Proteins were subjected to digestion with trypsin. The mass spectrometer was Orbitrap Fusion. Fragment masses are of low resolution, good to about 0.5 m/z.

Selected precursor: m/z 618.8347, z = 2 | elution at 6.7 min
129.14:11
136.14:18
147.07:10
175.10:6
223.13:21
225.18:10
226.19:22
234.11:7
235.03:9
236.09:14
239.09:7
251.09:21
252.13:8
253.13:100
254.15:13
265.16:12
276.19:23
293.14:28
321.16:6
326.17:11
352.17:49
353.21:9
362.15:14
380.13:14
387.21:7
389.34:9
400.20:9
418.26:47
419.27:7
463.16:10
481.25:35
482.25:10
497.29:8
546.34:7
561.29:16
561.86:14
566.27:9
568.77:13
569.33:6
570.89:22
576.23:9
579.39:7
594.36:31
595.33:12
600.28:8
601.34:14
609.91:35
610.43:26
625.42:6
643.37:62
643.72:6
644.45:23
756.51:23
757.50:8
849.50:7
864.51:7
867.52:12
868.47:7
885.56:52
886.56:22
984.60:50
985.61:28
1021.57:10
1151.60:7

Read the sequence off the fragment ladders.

Precursor m/z 618.8347 at 2+ works out to 1235.655 Da neutral mass.

y ions, from the C-terminus, starting at water plus a proton (19.018):
y1 147.07: +128.05 = K/Q
y2 234.11: +87.04 = S
y3 321.16: +87.05 = S
y4 418.26: +97.10 = P
y5 546.34: +128.08 = K/Q
y6 643.37: +97.03 = P
y7 756.51: +113.14 = L/I
y8 885.56: +129.05 = E
y9 984.60: +99.04 = V
Final y -> MH+: 252.06 = a gap that fits D + H (order open)

From a start of one proton (1.007), the b ions read from the N-terminal end:
b2 253.13: +252.12 = a gap that fits D + H (order open)
b3 352.17: +99.04 = V
b4 481.25: +129.08 = E
b5 594.36: +113.11 = L/I

Together the steps give [252.12 Da]VELP(K/Q)PSS(K/Q), with each open stretch written as its mass. Leu and Ile weigh the same, so both are written L.

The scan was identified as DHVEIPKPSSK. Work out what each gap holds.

The gap of 252.12 is DH, calculated 252.086.
Peptide mass: 1235.651 Da (calculated).

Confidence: almost certain
Labelled peaks:
129.14 y1-H2O
147.07 y1
225.18 a2
234.11 y2
235.03 b2-H2O
253.13 b2
321.16 y3
352.17 b3
353.21 b3 isotope
400.20 y4-H2O
418.26 y4
419.27 y4 isotope
463.16 b4-H2O
481.25 b4
482.25 b4 isotope
546.34 y5
561.29 y10²⁺
576.23 b5-H2O
594.36 b5
595.33 b5 isotope
609.91 parent-H2O²⁺
625.42 y6-H2O
643.37 y6
756.51 y7
757.50 y7 isotope
867.52 y8-H2O
885.56 y8
886.56 y8 isotope
984.60 y9
985.61 y9 isotope